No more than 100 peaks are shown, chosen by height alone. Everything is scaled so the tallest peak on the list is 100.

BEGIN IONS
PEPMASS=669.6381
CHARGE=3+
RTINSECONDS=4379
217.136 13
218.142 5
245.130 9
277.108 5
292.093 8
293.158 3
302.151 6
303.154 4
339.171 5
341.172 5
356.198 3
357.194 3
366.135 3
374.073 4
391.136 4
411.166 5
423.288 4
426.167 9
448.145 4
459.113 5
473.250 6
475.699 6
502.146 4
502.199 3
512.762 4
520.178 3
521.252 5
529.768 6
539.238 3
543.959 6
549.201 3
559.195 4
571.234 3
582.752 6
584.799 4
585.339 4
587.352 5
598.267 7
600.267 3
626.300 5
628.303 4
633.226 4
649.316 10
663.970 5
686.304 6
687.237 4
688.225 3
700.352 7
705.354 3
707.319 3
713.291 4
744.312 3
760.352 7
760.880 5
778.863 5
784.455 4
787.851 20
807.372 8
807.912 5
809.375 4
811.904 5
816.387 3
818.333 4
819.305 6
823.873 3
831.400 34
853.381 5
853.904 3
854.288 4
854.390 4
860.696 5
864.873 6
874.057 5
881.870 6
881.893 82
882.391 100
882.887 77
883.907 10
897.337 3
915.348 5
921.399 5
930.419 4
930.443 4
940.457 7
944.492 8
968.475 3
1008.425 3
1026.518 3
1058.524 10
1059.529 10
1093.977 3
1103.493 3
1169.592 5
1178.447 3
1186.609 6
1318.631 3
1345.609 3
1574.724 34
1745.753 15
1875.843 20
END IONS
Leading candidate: MIGMGSDEQNLMDYFKK
Reliability: 99%
Calculated mass: 2005.8948 Da; Precursor error: -1.1 ppm; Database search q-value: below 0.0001; Protein match: 1-acyl-sn-glycerol-3-phosphate acyltransferase (SAMN05444388_101670, A0A1M5H237); Position in protein: 199-215; Organism: Flavobacterium johnsoniae; Precursor neutral mass: 2005.892 Da; Residues the ladder does not order: G5-E8, Y14-K17
Annotation: 217.14 a2 | 218.14 a2 isotope | 245.13 b2 | 302.15 b3 | 521.25 y8-NH3++ | 529.77 y8++ | 584.80 y9-H2O++ | 585.34 y4 | 649.32 y10-H2O++ | 663.97 prec-NH3+++ | 700.35 y5 | 707.32 y11-NH3++ | 778.86 y13-H2O++ | 787.85 y13++ | 831.40 y6 | 853.38 y14++ | 881.89 y15++ | 882.39 y15++ isotope | 882.89 y15++ 2nd isotope | 944.49 y7 | 1058.52 y8 | 1059.53 y8 isotope | 1186.61 y9 | 1574.72 y13 | 1745.75 y15-NH3 | 1875.84 y16

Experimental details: The sample under study is from Flavobacterium johnsoniae. Conditions of this sample: medium: CYE medium. Digestion was done with trypsin. The spectra were recorded on timsTOF Pro.